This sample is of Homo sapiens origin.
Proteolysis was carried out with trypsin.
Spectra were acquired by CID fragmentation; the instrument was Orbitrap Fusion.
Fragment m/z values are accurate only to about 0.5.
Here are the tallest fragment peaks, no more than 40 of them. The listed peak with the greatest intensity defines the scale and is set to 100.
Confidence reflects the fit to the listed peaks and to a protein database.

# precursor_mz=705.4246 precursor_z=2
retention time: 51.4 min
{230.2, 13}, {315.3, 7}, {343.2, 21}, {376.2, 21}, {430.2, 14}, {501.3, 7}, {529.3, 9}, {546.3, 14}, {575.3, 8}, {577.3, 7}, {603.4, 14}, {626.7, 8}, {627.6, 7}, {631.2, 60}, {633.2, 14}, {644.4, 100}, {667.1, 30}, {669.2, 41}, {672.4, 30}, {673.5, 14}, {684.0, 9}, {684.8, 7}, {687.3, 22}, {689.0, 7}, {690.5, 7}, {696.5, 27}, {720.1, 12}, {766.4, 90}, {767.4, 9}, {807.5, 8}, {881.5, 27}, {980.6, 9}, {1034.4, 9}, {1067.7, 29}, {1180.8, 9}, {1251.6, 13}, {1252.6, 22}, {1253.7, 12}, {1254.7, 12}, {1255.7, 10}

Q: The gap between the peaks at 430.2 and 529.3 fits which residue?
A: The match is valine (V): gap 99.1, residue mass 99.1.

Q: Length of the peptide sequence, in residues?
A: Residues: 8.

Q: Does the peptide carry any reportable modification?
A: Yes, the peptide bears a TMT 6/10/11-plex tag on the N-terminus, acetylation on K7 and a TMT 6/10/11-plex tag on K8.

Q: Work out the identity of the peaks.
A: y1 (376.2), y2 (546.3), y3 (603.4), y4 (766.4), y5 (881.5), y6 (980.6), y7 (1067.7), b1 (343.2), b2 (430.2), b3 (529.3), b4 (644.4), b5 (807.5), a1 (315.3), a3 (501.3), p-H2O²⁺ (696.5), y4 iso1 (767.4)

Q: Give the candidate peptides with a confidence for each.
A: [TMT6plex]-LSVDYGK[Acetyl]K[TMT6plex] 99%

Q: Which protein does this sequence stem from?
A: Tubulin alpha-1A chain (TUBA1A, Q71U36), residues 157 to 164; number of other genes with the same peptide: 4.